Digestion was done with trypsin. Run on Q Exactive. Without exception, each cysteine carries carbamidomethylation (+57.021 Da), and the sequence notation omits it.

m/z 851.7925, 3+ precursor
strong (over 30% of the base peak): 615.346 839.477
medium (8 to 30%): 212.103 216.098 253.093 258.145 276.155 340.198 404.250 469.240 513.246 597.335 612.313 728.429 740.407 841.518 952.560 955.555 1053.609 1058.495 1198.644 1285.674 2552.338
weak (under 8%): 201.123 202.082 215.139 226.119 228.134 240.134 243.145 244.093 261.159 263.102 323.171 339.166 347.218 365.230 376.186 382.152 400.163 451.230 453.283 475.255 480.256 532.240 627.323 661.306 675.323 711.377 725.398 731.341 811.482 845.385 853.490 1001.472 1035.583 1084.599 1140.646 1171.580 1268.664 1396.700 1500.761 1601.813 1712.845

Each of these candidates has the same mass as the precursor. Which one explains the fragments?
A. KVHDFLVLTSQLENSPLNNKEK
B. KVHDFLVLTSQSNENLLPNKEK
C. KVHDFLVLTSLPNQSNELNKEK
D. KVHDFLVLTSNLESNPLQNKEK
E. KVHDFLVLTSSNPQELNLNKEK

(B)
Matched ions (b and y): 13 for A, 20 for B, 12 for C, 12 for D and 12 for E.

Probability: 99%
Ion assignments:
* 615.35 = y5
* 839.48 = b7
* 728.43 = y6
* 952.56 = b8
* 740.41 = b6
* 469.24 = int. PNKE
* 340.20 = int. PNK
* 1285.67 = y11
* 1053.61 = b9
* 253.09 = int. HD
* 212.10 = int. PN
* 404.25 = y3
* 955.56 = y8
* 513.25 = int. HDFL
* 216.10 = int. SQ
* 1198.64 = y10
* 841.52 = y7
* 258.15 = y2-H2O
* 597.34 = y5-H2O
* 276.16 = y2
* 480.26 = b4
* 400.16 = int. HDF
* 376.19 = int. DFL
* 627.32 = b5
* 365.23 = b3
* 202.08 = int. SN
* 1500.76 = y13
* 347.22 = b3-H2O
* 244.09 = int. NE
* 1084.60 = y9
* 1601.81 = y14
* 1712.85 = b15
* 263.10 = int. DF
* 243.15 = int. NK
* 811.48 = a7
* 228.13 = int. NL
* 475.26 = int. DFLV
* 215.14 = int. LT
* 453.28 = int. LPNK
* 1140.65 = b10
* 1396.70 = y12-NH3
* 261.16 = int. FL